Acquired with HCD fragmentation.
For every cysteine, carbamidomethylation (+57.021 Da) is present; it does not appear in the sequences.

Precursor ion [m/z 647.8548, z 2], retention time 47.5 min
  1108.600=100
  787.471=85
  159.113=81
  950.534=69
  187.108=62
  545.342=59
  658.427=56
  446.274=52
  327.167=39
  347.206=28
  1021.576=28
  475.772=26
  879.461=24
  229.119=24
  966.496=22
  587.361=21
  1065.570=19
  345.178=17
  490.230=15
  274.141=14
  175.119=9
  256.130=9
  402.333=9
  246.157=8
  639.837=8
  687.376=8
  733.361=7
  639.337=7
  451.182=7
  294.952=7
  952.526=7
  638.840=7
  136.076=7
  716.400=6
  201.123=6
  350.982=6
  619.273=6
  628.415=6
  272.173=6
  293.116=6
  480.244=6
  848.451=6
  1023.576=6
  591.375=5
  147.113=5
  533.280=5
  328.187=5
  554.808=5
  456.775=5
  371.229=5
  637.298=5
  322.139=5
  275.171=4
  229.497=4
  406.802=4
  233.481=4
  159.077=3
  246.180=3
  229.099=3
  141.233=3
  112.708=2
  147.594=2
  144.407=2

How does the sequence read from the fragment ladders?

The neutral mass of the precursor (m/z 647.8548, 2+) is 1293.695 Da.

y ladder, read from the C-terminal end, beginning with water plus a proton (19.018):
y1 175.119: +156.101 = R
y2 246.157: +71.038 = A
y3 347.206: +101.049 = T
y4 446.274: +99.068 = V
y5 545.342: +99.068 = V
y6 658.427: +113.085 = L/I
y7 787.471: +129.044 = E
y8 950.534: +163.063 = Y
y9 1021.576: +71.042 = A
y10 1108.600: +87.024 = S
The last y ion falls 186.10 short of MH+, which corresponds to a gap that may be S + V (this step gives no order)

b series, reading in from the N-terminus, initial value a proton (1.007):
b2 187.108: +186.101 = a gap that may be S + V (this step gives no order)
b3 274.141: +87.033 = S
b4 345.178: +71.037 = A

Combined: [186.101 Da]SAYELVVTAR. These steps give only the mass of each gap. L is written for L/I.

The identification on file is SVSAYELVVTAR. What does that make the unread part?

The gap of 186.101 is SV, calculated 186.100.
Calculated mass 1293.693 Da; observed 1293.695 Da.

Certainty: 99%
Ion assignments: 136.076 [immonium Y] | 159.077 [internal SA] | 159.113 [a2] | 175.119 [y1] | 187.108 [b2] | 201.123 [internal VT] | 246.157 [y2] | 256.130 [b3-H2O] | 274.141 [b3] | 293.116 [internal YE] | 322.139 [internal SAY] | 327.167 [b4-H2O] | 345.178 [b4] | 347.206 [y3] | 371.229 [internal VVTA] | 446.274 [y4] | 451.182 [internal SAYE] | 475.772 [y8^2] | 490.230 [b5-H2O] | 545.342 [y5] | 554.808 [y10^2] | 619.273 [b6-H2O] | 639.337 [precursor-NH3^2] | 639.837 [precursor-NH3^2 13C] | 658.427 [y6] | 787.471 [y7] | 950.534 [y8] | 1021.576 [y9] | 1108.600 [y10]